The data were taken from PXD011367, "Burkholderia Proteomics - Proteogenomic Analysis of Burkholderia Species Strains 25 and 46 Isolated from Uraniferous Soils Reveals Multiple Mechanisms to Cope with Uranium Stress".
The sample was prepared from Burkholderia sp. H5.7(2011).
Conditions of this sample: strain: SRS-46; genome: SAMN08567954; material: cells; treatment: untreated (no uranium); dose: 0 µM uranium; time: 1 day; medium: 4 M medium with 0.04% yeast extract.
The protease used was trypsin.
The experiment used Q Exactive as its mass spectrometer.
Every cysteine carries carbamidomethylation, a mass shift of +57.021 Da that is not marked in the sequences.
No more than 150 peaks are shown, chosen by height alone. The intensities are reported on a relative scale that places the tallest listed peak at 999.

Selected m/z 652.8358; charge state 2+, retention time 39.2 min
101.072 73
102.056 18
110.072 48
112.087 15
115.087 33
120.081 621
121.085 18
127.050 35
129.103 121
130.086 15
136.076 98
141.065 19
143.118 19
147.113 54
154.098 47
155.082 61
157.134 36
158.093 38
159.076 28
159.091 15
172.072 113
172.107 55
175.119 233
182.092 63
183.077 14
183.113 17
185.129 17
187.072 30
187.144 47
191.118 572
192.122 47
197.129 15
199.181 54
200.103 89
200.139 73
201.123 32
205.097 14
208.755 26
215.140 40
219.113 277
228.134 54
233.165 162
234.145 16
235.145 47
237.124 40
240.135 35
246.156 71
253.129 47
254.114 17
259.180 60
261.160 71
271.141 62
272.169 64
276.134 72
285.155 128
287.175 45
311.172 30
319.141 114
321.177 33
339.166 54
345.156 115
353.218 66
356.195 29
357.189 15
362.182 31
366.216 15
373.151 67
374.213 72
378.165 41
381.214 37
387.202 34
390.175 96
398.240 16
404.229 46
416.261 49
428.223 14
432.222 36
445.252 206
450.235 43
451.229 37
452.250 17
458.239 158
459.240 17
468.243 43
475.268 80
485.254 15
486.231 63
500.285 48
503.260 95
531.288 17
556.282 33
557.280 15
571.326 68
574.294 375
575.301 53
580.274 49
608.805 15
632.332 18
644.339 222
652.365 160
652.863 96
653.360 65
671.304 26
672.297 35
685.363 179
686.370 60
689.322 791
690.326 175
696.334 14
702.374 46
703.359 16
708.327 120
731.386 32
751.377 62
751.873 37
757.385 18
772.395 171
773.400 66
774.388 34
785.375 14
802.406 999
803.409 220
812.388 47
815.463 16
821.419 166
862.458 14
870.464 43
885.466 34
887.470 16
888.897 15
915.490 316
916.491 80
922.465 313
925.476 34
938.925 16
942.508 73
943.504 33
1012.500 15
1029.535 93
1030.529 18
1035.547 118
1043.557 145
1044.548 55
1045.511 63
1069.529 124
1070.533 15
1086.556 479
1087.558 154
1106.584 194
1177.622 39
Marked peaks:
- 101.072: imm(Q)
- 102.056: imm(E)
- 112.087: imm(R-NH3)
- 120.081: imm(F)
- 121.085: imm(F) iso1
- 158.093: y1-NH3
- 172.072: internal GN
- 175.119: y1
- 191.118: a2
- 192.122: a2 iso1
- 200.139: internal NL-CO
- 205.097: internal FG
- 219.113: b2
- 228.134: internal NL
- 246.156: y2
- 276.134: b3
- 285.155: internal GNL
- 319.141: internal FGN
- 357.189: y3-NH3
- 362.182: a4
- 373.151: b4-NH3
- 374.213: y3
- 390.175: b4
- 398.240: internal GNLL
- 428.223: y4-NH3
- 432.222: internal FGNL
- 445.252: y4
- 475.268: a5
- 485.254: b5-H2O
- 486.231: b5-NH3
- 503.260: b5
- 556.282: y5-H2O
- 574.294: y5
- 575.301: y5 iso1
- 608.805: y11-NH3²⁺
- 672.297: y6-NH3
- 689.322: y6
- 690.326: y6 iso1
- 785.375: y7-NH3
- 802.406: y7
- 803.409: y7 iso1
- 915.490: y8
- 916.491: y8 iso1
- 1012.500: y9-NH3
- 1029.535: y9
- 1030.529: y9 iso1
- 1069.529: y10-NH3
- 1070.533: y10-NH3 iso1
- 1086.556: y10
- 1087.558: y10 iso1
Interpretation: AFGNLLDEAQAR - 0.99
Chemical formula: C56H89N17O19; Precursor error: +3.8 ppm; Bonds covered: 10 of 11; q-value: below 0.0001; Observed mass: 1303.657 Da; Order not shown by the fragments: A1-F2
Looks chimeric with: QAALTLQEFER (2+, m/z 653.34): b2 200.103, b3 271.141, y3 451.229, y4 580.274, y5 708.327, y6 821.419, y7 922.465, y8 1035.547, y9 1106.584, y10 1177.622